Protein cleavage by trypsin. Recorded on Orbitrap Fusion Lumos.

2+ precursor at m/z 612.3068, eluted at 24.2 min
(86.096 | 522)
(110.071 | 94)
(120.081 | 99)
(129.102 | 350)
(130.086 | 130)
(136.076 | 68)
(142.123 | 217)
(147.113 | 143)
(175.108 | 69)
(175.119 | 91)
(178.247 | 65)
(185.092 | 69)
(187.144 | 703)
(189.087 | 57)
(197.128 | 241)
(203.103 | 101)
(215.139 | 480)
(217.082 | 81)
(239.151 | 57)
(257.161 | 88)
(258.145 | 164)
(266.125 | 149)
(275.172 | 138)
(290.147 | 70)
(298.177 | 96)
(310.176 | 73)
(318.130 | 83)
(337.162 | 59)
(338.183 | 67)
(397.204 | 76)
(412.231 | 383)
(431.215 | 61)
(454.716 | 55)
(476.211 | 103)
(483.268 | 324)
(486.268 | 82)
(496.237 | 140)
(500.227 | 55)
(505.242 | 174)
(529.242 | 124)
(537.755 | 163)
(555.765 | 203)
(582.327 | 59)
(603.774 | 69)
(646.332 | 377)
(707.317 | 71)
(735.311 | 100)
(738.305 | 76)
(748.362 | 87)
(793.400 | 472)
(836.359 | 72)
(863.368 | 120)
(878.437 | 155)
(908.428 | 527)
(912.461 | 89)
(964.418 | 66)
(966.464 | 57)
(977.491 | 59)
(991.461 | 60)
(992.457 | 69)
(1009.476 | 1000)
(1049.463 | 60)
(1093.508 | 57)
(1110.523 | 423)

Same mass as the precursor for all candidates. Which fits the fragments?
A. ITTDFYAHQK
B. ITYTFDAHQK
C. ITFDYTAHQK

A = ITTDFYAHQK. The matched b and y ions number 15 for A, 9 for B and 9 for C.

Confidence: almost certain, 99%
Peak annotations:
mz,ion
86.10,Imm-L/I
110.07,Imm-H
120.08,Imm-F
129.10,y1-18
130.09,y1-17
136.08,Imm-Y
147.11,y1
175.11,int TT-28
185.09,int TT-18
187.14,a2
189.09,int TD-28
197.13,b2-18
203.10,int TT
215.14,b2
217.08,int TD
257.16,y2-18
258.15,y2-17
266.13,int HQ
275.17,y2
298.18,b3-18
318.13,int TTD
337.16,int AHQ
397.20,y6^2+
412.23,y3
431.22,b4
454.72,y7^2+
483.27,y4
496.24,y8-18^2+
500.23,int YAHQ
505.24,y8^2+
555.77,y9^2+
646.33,y5
793.40,y6
908.43,y7
991.46,y8-18
992.46,y8-17
1009.48,y8
1110.52,y9